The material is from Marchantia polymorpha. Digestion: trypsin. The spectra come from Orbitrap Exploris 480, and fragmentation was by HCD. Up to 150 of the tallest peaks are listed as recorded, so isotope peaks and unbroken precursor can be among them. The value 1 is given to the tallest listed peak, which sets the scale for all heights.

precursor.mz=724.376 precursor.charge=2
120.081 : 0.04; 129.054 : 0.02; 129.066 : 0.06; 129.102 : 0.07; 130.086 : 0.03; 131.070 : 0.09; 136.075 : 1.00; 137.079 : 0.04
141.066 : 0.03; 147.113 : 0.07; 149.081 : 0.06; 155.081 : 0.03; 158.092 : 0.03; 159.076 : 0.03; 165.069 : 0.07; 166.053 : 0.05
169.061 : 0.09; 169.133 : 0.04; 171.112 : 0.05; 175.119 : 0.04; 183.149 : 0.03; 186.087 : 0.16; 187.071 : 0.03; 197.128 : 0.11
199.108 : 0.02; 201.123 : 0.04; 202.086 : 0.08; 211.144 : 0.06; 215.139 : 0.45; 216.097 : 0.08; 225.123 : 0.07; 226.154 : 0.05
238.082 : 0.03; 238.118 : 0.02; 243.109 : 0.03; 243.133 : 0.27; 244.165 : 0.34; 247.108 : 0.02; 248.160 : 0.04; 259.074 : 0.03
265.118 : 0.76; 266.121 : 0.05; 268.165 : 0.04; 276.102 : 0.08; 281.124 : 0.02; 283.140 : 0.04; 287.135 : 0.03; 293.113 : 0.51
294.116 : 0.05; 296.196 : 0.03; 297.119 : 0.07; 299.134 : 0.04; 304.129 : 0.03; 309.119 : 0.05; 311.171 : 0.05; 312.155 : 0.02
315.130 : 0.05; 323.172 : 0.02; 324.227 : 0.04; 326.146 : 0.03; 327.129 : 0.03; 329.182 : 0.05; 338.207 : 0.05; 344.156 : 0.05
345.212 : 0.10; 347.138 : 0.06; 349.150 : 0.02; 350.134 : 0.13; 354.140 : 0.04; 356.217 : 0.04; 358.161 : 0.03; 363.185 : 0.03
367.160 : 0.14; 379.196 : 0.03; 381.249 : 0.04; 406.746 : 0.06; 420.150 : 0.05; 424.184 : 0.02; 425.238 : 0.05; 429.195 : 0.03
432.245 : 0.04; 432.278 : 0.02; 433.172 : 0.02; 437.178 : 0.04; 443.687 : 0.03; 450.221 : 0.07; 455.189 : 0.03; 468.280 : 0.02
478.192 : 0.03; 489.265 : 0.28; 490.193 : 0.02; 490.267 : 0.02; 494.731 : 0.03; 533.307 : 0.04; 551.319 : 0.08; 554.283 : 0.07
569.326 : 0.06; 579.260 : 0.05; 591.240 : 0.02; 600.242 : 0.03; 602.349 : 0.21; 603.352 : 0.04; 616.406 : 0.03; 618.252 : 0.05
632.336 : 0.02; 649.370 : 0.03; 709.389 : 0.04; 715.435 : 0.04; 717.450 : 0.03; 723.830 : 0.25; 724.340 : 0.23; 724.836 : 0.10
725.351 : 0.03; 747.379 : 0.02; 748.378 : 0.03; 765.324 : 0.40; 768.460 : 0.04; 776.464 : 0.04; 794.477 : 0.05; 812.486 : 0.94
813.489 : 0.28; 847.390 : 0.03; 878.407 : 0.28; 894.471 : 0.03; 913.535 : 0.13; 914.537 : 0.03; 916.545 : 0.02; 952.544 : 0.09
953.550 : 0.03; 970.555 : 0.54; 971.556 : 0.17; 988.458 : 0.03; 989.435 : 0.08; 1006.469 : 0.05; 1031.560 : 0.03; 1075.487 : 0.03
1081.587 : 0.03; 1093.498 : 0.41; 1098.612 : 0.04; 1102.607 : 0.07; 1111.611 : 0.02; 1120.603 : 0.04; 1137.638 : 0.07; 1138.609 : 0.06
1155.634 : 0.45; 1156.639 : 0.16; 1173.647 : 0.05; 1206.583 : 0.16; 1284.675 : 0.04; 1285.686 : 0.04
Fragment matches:
- y1, 147.113
- y2, 244.165
- y3, 345.212
- y4, 432.245
- y5, 489.265
- y6, 602.349
- y7, 715.435
- y8, 812.486
- y8++, 406.746
- y9, 913.535
- y10, 970.555
- y11, 1098.612
- y12, 1155.634
- y13, 1284.675
- b2, 293.113
- b3, 350.134
- b4, 478.192
- y1-H2O, 129.102
- y1-NH3, 130.086
- y2-H2O, 226.154
- y8-H2O, 794.477
- y10-H2O, 952.544
- y11-NH3, 1081.587
- y12-NH3, 1138.609
- b6-H2O, 618.252
- a2, 265.118
- int GT-H2O, 141.066
- int GQ-CO, 158.092
- int GT, 159.076
- int EG-H2O, 169.061
- int LG, 171.112
- int PL-CO, 183.149
- int GQ, 186.087
- int EG, 187.071
- int TP, 199.108
- int PL, 211.144
- int GQG, 243.109
- int QGT, 287.135
- int EGQ-H2O, 297.119
- int EGQ, 315.130
- int PLL, 324.227
- int GQGT, 344.156
- int PLLG, 381.249
- int PLLGS, 468.280
- int PLLGST, 569.326
- imm. Y, 136.075
- imm. Y isotope, 137.079
- a2 isotope, 266.121
- b2 isotope, 294.116
- y5 isotope, 490.267
- y6 isotope, 603.352
- y8 isotope, 813.489
- y9 isotope, 914.537
- y10-H2O isotope, 953.550
- y10 isotope, 971.556
- y12 isotope, 1156.639
- y13 isotope, 1285.686
Match: YEGQGTPLLGSTPK - 0.99
PTMs: none
Formula: C64H102N16O22
Monoisotopic mass: 1446.7355 Da
Intensity explained: 56%
Order not fixed by the main ion series: none
Probable second peptide in the scan: M(ox)QAADAQTALAITK, 2+, precursor 724.87. Ions: y2 248.160, b2 276.102, b3 347.138, y4 432.278, y6 616.406, y7 717.450, y9 916.545, y11 1102.607, y12 1173.647